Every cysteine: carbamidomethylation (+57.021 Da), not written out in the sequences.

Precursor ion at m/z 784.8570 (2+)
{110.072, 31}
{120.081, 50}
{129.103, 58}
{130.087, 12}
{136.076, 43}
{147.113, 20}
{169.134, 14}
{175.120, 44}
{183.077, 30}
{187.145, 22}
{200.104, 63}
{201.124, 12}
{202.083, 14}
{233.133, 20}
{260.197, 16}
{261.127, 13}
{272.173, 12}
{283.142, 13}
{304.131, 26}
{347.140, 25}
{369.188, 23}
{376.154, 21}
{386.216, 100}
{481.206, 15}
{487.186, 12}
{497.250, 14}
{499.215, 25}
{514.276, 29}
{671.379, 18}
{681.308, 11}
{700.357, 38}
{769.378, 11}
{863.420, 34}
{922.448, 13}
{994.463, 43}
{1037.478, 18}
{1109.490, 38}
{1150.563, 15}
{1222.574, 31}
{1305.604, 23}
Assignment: AQM[+15.9949]LDMYWQPNR [99%]
Modified residues: oxidation on M3
Molecular formula: C68H101N19O20S2
Explained intensity: 60%
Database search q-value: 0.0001
From protein: Putative hydroxylamine oxidoreductase hao (hao_2, A0A2C9CG41)
Location: 75-86
Protein's organism: Kuenenia stuttgartiensis
Explained peaks:
175.12: y1
386.22: y3
514.28: y4
700.36: y5
863.42: y6
994.46: y7
1109.49: y8
1222.57: y9
200.10: b2
347.14: b3
369.19: y3-NH3
497.25: y4-NH3
1305.60: y10-CH4SO
183.08: b2-NH3
283.14: b3-CH4SO
233.13: M[+15.9949]L-CO internal
261.13: M[+15.9949]L internal
376.15: M[+15.9949]LD internal
136.08: Y immonium

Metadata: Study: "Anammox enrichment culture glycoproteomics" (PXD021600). The study's record names Candidatus Kuenenia stuttgartensis and Candidatus Brocadia sapporoensis. Sample details: material: enrichment culture biomass. Proteolysis: trypsin. Setup: Q Exactive, HCD.